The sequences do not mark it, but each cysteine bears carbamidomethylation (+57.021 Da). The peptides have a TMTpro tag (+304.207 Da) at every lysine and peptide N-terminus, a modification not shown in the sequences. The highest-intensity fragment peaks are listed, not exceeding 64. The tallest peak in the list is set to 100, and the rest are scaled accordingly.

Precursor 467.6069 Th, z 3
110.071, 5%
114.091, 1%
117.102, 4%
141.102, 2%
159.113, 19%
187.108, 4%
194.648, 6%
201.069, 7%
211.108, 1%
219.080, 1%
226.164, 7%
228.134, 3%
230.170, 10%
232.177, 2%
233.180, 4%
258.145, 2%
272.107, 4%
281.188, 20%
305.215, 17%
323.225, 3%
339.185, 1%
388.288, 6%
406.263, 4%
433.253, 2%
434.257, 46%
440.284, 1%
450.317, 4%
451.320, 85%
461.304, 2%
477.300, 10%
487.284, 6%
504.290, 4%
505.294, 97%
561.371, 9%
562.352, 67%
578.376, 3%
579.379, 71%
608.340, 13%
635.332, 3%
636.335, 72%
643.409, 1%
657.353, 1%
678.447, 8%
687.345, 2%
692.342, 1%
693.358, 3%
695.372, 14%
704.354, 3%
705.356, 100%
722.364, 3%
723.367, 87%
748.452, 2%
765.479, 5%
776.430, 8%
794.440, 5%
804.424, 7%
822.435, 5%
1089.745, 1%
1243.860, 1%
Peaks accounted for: y1 +K 451.320 | y1 2+ 226.164 | y2 +Q 579.379 | y3 +V 678.447 | y4 +S 765.479 | b1 +E 434.257 | b2 +A 505.294 | b3 +M 636.335 | b4 +S 723.367 | b5 +V 822.435 | y2-H2O 561.371 | y2-NH3 562.352 | y4-NH3 748.452 | b2-H2O 487.284 | b4-H2O 705.356 | b5-H2O 804.424 | a1 406.263 | a2 477.300 | a3 608.340 | a4 695.372 | a5 794.440 | int. SV-CO 159.113 | int. SV 187.108 | int. MS-H2O 201.069 | int. MS 219.080 | int. VQ 228.134 | tag ion 305.215
Proposed peptide: EAMSVQK - 99%
Modifications: only the fixed ones | Bond coverage: 6 of 6 | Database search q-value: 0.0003 | Order not fixed by the main ion series: none

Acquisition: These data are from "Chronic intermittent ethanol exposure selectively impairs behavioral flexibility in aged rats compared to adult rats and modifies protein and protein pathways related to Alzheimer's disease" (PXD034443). Species of origin: Rattus norvegicus. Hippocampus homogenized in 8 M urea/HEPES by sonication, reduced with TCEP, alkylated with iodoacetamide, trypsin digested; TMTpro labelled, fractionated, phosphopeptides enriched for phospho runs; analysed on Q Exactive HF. Recorded for this sample: material: hippocampus; time: young adult (8 weeks old at start); tmt mix: ethanol gavage and water gavage rats; fraction: 2. Enzyme used for proteolysis: trypsin. What were the spectra measured on? Q Exactive HF.